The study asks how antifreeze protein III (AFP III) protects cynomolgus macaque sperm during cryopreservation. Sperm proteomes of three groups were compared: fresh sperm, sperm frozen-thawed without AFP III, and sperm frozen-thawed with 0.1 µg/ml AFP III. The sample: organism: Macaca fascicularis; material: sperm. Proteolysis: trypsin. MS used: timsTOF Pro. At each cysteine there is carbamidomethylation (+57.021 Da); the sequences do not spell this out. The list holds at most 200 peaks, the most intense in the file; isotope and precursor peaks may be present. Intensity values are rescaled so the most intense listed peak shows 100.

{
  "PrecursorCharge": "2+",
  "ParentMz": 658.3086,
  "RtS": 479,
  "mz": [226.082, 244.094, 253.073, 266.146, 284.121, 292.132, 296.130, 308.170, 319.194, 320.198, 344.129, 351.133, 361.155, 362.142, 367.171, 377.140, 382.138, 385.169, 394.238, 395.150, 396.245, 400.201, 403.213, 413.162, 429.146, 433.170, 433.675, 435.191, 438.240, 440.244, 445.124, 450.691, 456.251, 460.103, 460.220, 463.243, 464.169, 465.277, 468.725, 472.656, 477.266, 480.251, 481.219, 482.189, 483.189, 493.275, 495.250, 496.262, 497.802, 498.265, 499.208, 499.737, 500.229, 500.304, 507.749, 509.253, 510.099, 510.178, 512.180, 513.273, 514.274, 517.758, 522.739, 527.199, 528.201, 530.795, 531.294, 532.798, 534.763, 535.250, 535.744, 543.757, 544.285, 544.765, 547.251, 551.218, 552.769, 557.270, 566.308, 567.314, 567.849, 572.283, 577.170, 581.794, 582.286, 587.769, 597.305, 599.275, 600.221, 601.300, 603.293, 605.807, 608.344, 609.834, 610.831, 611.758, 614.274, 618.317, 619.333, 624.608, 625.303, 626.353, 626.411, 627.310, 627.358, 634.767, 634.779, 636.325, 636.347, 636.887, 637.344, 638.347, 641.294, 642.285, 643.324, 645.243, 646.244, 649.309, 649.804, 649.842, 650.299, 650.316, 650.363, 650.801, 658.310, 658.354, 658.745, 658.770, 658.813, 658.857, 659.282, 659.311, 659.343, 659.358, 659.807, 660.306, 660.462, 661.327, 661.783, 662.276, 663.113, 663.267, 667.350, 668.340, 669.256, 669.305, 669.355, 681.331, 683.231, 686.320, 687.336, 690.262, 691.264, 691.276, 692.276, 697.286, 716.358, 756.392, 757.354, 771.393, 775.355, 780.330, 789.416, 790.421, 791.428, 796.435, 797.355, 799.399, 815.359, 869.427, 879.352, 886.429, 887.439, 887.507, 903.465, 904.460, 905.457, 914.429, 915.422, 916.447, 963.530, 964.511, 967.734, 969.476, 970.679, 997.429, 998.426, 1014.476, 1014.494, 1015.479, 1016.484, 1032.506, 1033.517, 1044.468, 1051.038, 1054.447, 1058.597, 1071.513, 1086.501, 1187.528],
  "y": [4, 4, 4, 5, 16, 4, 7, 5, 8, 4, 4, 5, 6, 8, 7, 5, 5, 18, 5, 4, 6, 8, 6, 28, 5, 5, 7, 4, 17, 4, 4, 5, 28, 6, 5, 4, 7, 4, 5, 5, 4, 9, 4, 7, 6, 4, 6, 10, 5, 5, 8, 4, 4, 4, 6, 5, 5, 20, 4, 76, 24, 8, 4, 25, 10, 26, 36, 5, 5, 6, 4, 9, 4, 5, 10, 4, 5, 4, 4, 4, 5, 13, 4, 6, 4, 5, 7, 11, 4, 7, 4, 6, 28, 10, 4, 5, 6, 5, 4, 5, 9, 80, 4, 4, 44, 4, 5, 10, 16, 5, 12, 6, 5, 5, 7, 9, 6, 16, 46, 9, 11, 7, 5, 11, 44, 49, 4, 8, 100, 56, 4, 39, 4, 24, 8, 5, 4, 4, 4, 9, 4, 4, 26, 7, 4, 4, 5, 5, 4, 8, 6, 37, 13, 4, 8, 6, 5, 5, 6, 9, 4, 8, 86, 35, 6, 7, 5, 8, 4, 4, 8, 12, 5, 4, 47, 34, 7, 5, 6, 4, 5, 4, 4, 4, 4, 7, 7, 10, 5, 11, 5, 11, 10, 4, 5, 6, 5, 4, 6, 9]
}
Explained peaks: 319.194: y_3, 456.251: y_4, 513.273: y_5, 626.353: y_6, 789.416: y_7, 903.465: y_8, 1032.506: y_9, 284.121: b_3, 413.162: b_4, 527.199: b_5, 690.262: b_6, 997.429: b_9, 438.240: y_4-H2O, 608.344: y_6-H2O, 886.429: y_8-NH3, 1014.494: y_9-H2O, 1015.479: y_9-NH3, 507.749: y_9-H2O++, 1086.501: y_10-NH3, 543.757: y_10-NH3++, 395.150: b_4-H2O, 510.178: b_5-NH3, 385.169: a_4, 499.208: a_5, 662.276: a_6, 649.309: p-H2O++, 649.804: p-NH3++, 658.310: p++, 296.130: internal GHT, 308.170: internal LGH, 367.171: internal GHTA, 514.274: y_5 isotope, 528.201: b_5 isotope, 627.358: y_6 isotope, 691.264: b_6 isotope, 790.421: y_7 isotope, 791.428: y_7 2nd isotope, 887.439: y_8-NH3 isotope, 904.460: y_8 isotope, 905.457: y_8 2nd isotope, 998.426: b_9 isotope, 1016.484: y_9-NH3 isotope, 1033.517: y_9 isotope
Ranked matches:
1) (-18.01)-ETAENYLGHTAK, 0.75
2) another sequence or form, 0.25